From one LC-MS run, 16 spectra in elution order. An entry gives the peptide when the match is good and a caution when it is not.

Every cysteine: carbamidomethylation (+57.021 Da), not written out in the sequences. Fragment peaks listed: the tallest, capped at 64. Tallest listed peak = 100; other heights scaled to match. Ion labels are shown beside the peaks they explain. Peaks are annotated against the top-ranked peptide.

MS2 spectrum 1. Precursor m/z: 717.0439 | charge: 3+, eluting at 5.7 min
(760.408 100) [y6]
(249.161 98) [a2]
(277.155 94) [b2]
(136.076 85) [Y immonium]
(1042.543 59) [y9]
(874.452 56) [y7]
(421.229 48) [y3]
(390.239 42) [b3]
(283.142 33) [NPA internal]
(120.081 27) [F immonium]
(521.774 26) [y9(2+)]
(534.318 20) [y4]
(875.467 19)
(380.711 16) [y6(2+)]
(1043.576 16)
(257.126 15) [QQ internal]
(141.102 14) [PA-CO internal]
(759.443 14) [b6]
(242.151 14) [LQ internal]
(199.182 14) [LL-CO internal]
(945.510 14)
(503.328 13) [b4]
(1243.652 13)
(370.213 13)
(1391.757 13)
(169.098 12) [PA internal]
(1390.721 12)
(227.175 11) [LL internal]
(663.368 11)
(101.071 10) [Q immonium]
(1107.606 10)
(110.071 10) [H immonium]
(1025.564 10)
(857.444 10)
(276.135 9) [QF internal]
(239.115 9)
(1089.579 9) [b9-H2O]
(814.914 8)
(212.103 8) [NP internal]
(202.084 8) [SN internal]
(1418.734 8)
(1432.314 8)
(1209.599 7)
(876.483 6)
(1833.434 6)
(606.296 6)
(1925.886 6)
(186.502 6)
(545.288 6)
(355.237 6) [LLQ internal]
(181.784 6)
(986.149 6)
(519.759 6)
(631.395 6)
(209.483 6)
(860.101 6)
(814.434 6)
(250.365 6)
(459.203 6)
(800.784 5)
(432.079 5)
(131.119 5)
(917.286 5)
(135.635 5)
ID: YLLLQQFSNPANPEIHEK[Label:13C(6)15N(2)], probability 99%
Modifications: a heavy SILAC label on K18 | Calculated monoisotopic mass: 2148.1095 Da | Stretches of unproven order: Y1-L2, F7-N9, P10-A11, P13-E14, H16-K18

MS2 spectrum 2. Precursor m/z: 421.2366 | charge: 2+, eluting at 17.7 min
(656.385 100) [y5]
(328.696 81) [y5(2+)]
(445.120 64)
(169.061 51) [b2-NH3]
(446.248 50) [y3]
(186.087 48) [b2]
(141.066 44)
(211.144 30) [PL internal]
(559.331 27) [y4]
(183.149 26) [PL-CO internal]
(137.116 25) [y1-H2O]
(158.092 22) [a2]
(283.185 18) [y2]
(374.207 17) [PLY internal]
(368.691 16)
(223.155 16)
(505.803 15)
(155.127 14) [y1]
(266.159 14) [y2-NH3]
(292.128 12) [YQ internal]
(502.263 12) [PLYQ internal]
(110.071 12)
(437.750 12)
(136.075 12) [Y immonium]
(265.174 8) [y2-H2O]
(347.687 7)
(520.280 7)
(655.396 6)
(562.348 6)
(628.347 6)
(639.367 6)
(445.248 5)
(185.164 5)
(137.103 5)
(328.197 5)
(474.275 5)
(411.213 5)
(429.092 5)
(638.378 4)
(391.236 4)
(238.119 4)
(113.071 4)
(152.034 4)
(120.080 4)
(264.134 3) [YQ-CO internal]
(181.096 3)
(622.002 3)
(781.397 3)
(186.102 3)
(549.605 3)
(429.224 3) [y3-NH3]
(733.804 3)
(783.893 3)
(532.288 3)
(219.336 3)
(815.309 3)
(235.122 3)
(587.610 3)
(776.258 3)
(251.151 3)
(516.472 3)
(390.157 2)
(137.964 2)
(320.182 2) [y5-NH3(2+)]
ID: ANPLYQK[Label:13C(6)15N(2)], probability 99%
Modifications: a heavy SILAC label on K7 | Calculated monoisotopic mass: 840.4585 Da | Stretches of unproven order: A1-N2

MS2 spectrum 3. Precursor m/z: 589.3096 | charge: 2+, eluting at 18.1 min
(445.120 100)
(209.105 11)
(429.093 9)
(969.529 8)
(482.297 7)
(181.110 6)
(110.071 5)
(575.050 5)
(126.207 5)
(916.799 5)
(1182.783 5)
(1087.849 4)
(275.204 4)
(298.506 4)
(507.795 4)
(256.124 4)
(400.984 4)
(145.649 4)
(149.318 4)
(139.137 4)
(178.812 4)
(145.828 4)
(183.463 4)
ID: unknown

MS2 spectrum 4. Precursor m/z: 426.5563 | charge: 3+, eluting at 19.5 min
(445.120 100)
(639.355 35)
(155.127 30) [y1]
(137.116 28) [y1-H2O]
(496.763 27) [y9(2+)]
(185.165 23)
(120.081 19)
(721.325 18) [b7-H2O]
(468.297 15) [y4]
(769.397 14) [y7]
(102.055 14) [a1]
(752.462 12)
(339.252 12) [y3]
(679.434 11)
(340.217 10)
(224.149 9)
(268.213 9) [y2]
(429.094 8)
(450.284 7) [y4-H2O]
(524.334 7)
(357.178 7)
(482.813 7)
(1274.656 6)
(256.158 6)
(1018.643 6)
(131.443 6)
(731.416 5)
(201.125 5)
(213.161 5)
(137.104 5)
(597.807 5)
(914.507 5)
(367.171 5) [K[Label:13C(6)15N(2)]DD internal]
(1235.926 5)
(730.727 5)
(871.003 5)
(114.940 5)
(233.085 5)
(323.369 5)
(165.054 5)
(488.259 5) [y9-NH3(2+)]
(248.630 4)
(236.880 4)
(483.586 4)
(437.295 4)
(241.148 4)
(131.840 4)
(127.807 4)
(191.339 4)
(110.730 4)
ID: EGVSK[Label:13C(6)15N(2)]DDAEALK[Label:13C(6)15N(2)], probability 99%
Modifications: a heavy SILAC label on K5 and a heavy SILAC label on K12 | Calculated monoisotopic mass: 1276.6482 Da | Stretches of unproven order: E1-V3, S4-K5, D6-A8

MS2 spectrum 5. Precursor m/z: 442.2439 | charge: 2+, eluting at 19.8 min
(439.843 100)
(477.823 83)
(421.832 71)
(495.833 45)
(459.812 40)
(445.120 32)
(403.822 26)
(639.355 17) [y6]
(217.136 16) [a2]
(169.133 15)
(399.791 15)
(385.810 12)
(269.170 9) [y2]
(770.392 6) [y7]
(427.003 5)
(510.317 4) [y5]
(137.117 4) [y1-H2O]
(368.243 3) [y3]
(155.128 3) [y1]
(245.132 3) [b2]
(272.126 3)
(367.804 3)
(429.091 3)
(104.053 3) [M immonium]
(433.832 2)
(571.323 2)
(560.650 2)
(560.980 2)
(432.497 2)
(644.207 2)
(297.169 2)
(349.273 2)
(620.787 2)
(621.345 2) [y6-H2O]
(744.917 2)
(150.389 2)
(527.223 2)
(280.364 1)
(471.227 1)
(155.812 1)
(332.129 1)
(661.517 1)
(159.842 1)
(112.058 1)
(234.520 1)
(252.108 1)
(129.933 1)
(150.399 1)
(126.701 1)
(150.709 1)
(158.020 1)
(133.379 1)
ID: LMEAAVNK[Label:13C(6)15N(2)], probability 90%
Modifications: a heavy SILAC label on K8 | Calculated monoisotopic mass: 882.4724 Da | Stretches of unproven order: none

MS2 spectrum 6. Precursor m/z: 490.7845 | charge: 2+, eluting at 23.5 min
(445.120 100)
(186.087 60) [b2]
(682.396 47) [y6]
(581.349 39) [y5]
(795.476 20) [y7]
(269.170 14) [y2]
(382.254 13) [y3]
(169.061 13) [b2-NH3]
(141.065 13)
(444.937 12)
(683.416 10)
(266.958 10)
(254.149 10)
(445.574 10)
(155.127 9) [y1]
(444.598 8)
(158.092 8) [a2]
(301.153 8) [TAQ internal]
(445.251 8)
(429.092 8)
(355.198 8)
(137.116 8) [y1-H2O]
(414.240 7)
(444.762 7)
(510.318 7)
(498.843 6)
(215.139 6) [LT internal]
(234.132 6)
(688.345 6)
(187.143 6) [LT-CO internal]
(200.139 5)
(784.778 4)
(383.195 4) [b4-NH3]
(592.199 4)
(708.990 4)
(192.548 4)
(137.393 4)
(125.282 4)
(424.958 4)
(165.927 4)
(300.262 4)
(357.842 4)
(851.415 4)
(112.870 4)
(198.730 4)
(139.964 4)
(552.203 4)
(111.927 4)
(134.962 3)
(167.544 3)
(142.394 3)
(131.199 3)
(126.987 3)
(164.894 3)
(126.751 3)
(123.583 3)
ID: ANLTAQINK[Label:13C(6)15N(2)], probability 99%
Modifications: a heavy SILAC label on K9 | Calculated monoisotopic mass: 979.5542 Da | Stretches of unproven order: A1-N2, A5-Q6

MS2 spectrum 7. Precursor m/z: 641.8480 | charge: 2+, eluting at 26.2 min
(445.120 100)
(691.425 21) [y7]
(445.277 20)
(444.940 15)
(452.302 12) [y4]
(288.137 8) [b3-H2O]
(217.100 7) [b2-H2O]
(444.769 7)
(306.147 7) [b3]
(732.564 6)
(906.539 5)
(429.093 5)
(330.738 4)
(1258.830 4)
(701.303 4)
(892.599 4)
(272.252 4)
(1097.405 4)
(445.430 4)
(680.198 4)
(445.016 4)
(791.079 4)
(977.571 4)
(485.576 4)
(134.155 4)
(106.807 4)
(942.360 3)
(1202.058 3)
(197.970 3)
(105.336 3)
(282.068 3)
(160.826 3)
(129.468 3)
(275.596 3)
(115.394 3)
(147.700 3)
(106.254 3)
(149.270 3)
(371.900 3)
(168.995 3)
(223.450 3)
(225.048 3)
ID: FSAASQPAAPVTK[Label:13C(6)15N(2)], probability 45%

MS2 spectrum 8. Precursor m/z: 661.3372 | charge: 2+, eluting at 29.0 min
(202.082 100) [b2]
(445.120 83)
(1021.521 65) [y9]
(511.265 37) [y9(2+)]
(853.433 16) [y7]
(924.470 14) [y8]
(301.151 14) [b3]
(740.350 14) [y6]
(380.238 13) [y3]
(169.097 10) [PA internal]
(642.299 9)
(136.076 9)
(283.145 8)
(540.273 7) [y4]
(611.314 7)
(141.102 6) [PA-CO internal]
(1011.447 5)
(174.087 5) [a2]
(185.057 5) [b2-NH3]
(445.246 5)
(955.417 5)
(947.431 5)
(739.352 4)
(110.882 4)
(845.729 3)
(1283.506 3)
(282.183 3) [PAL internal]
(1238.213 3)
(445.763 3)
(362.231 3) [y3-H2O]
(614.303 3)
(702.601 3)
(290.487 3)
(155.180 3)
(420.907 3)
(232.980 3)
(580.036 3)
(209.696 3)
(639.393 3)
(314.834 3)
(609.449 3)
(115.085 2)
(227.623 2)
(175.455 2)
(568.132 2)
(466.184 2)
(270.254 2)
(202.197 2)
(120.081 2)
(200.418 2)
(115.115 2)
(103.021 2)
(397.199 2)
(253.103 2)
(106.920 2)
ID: SNVPALEACPQK[Label:13C(6)15N(2)], probability 99%
Modifications: a heavy SILAC label on K12 | Calculated monoisotopic mass: 1320.6587 Da | Stretches of unproven order: S1-N2, E7-A8, P10-K12

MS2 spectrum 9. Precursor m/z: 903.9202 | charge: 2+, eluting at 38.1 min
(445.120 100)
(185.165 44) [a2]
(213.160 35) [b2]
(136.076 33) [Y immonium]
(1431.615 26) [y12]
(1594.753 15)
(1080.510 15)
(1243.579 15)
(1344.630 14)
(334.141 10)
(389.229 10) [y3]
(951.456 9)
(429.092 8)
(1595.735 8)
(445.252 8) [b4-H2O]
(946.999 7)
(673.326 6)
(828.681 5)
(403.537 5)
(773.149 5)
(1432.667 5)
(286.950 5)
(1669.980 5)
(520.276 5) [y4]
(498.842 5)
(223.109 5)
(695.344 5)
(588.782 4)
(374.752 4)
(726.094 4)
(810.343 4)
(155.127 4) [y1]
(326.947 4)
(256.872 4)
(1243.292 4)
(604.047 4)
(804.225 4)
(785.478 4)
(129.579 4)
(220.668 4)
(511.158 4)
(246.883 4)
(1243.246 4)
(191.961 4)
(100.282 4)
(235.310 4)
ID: VIYSTYESNETMYAK[Label:13C(6)15N(2)], probability 65%

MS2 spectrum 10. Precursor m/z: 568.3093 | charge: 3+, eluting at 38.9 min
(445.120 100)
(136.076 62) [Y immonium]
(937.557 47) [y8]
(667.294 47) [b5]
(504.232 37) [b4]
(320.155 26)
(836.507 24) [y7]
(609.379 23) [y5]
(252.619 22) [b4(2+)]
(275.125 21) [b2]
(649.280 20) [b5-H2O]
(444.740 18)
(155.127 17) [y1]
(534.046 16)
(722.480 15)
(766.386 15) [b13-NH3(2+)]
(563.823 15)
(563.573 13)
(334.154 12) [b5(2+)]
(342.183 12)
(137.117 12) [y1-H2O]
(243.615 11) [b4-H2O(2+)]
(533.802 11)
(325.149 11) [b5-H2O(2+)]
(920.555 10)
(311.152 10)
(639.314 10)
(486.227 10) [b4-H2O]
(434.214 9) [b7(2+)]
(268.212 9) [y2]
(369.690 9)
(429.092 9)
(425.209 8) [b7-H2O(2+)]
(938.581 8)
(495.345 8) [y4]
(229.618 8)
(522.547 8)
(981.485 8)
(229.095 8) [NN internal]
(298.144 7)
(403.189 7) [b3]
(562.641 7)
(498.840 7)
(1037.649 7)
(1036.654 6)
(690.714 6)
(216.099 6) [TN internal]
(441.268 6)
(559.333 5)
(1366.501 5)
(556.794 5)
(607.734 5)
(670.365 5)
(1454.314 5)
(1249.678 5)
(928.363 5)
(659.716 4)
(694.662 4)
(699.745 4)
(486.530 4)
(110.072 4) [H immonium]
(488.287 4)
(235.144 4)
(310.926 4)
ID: HHQTYVTNLNNLIK[Label:13C(6)15N(2)], probability 99%
Modifications: a heavy SILAC label on K14 | Calculated monoisotopic mass: 1701.9042 Da | Stretches of unproven order: N8-L9, N11-L12

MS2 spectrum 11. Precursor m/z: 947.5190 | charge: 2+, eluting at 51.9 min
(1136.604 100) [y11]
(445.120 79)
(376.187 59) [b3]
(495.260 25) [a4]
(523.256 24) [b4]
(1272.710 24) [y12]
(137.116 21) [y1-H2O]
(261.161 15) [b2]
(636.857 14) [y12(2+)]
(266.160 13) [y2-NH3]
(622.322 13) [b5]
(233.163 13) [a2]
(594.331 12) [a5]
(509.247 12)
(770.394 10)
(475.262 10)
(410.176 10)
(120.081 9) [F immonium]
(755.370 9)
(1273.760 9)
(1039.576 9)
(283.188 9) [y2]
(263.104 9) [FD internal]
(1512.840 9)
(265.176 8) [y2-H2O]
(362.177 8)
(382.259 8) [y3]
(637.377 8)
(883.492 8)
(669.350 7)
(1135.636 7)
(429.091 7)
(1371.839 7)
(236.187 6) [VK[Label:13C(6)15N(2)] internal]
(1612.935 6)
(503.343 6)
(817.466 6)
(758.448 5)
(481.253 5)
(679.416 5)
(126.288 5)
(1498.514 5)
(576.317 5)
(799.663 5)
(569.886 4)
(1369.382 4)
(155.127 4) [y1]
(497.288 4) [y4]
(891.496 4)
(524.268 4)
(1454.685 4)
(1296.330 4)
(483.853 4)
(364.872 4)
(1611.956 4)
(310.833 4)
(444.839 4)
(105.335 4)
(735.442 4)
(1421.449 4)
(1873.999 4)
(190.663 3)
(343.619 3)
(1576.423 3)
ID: IFDFVK[Label:13C(6)15N(2)]PGVITGDDVQK[Label:13C(6)15N(2)], probability 99%
Modifications: a heavy SILAC label on K6 and a heavy SILAC label on K17 | Calculated monoisotopic mass: 1893.0219 Da | Stretches of unproven order: I1-F2, P7-D13

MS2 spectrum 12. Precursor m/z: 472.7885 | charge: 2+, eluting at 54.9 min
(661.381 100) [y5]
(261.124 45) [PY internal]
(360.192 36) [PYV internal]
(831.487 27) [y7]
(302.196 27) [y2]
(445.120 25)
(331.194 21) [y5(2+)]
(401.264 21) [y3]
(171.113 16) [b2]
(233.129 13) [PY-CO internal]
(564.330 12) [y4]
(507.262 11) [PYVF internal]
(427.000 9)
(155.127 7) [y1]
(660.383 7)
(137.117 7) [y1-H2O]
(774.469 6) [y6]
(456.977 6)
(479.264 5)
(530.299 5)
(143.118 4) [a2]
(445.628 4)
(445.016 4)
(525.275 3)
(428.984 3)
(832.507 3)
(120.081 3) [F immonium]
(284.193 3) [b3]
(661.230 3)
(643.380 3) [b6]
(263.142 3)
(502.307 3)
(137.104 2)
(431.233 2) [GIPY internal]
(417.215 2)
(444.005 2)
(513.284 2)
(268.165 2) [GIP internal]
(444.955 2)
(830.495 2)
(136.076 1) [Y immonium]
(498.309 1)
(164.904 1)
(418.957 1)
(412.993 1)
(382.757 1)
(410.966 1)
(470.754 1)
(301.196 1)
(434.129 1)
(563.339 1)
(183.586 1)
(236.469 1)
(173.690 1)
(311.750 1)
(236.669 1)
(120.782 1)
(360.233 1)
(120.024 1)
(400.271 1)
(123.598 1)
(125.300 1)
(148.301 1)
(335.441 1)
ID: LGIPYVFK[Label:13C(6)15N(2)], probability 99%
Modifications: a heavy SILAC label on K8 | Calculated monoisotopic mass: 943.5622 Da | Stretches of unproven order: none

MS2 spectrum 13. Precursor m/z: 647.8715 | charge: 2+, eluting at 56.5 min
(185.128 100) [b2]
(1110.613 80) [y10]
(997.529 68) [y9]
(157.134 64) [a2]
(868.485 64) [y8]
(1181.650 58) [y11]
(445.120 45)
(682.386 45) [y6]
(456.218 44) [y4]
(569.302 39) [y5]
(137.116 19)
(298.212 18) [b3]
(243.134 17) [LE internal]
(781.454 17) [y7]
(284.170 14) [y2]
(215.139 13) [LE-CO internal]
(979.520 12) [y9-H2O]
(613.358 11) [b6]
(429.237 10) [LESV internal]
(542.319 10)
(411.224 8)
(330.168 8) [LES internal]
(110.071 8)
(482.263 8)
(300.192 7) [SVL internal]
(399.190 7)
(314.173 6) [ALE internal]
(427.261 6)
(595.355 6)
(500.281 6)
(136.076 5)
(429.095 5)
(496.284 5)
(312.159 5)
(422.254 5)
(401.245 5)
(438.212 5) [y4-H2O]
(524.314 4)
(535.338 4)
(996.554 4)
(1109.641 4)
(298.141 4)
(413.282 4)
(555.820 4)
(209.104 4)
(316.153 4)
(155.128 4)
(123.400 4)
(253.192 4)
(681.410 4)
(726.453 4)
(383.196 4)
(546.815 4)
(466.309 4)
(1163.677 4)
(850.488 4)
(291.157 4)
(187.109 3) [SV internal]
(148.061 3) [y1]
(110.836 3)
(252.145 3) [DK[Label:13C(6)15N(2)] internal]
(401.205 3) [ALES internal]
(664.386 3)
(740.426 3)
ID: IALESVLLGDK[Label:13C(6)15N(2)]E, probability 99%
Modifications: a heavy SILAC label on K11 | Calculated monoisotopic mass: 1293.7271 Da | Stretches of unproven order: G9-D10

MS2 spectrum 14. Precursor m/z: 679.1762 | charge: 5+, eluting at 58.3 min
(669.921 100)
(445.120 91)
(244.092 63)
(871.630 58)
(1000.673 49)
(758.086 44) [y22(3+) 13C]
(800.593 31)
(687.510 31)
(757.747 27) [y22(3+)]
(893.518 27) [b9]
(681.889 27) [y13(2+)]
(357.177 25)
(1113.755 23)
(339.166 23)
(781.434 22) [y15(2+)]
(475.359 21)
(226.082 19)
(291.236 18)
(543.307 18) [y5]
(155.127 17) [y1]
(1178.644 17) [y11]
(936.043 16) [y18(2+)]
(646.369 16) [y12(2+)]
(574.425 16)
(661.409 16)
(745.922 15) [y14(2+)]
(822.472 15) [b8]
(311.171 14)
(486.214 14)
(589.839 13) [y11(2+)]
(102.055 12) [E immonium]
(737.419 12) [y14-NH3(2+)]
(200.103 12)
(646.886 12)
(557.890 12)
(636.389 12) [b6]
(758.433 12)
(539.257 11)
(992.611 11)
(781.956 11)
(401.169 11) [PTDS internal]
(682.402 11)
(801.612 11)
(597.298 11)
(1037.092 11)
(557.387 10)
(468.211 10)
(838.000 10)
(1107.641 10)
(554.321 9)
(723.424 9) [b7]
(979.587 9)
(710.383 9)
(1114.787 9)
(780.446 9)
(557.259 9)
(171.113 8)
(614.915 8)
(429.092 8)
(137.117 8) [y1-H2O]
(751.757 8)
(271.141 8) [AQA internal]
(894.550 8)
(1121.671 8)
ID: GK[Label:13C(6)15N(2)]TDLISVAVEPTDSPVIAQALAGEEIK[Label:13C(6)15N(2)]PGPHK[Label:13C(6)15N(2)], probability 90%
Modifications: a heavy SILAC label on K2, a heavy SILAC label on K28 and a heavy SILAC label on K33 | Calculated monoisotopic mass: 3390.8461 Da | Stretches of unproven order: G1-I6, V10-E11, P12-S15, P16-I18, A23-K28, P29-H32

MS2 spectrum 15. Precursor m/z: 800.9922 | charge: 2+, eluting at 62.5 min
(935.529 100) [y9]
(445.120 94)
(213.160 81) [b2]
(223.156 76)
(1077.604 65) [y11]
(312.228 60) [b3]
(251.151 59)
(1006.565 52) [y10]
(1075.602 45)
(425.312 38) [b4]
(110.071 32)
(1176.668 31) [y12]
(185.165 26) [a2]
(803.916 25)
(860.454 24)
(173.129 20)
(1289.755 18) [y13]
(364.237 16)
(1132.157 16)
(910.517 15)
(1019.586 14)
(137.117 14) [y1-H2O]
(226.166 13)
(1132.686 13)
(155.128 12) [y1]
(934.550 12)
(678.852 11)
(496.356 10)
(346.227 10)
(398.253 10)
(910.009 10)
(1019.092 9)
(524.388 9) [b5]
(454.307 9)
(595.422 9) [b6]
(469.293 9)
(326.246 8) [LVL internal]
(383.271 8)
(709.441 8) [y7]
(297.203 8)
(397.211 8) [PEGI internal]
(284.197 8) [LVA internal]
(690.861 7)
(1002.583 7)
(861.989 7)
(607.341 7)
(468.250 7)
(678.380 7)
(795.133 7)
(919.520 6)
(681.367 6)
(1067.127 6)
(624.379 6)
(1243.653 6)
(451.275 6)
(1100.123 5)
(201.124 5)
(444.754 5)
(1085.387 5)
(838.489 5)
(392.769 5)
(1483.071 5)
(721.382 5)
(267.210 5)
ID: VLVLVAAPEGIAALEK[Label:13C(6)15N(2)], probability 99%
Modifications: a heavy SILAC label on K16 | Calculated monoisotopic mass: 1599.9691 Da | Stretches of unproven order: V1-L2, P8-E9, G10-E15

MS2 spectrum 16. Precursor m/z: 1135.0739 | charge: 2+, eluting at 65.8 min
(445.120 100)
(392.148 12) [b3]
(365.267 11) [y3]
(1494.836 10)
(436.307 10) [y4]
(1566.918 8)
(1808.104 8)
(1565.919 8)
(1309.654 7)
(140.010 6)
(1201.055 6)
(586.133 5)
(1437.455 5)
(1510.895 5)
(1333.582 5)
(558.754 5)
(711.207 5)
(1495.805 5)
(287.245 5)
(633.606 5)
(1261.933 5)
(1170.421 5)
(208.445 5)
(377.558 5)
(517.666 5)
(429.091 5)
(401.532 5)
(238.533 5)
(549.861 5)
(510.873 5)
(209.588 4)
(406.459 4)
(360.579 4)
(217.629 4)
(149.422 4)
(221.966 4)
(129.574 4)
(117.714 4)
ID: DFEAQLASTETQVGNELAPLK[Label:13C(6)15N(2)], probability 60%

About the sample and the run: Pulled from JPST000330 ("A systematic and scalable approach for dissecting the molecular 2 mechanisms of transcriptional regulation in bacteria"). The biological material was derived from Escherichia coli. The proteins underwent trypsin digestion. Fragmentation by HCD; spectra measured on LTQ Orbitrap Elite.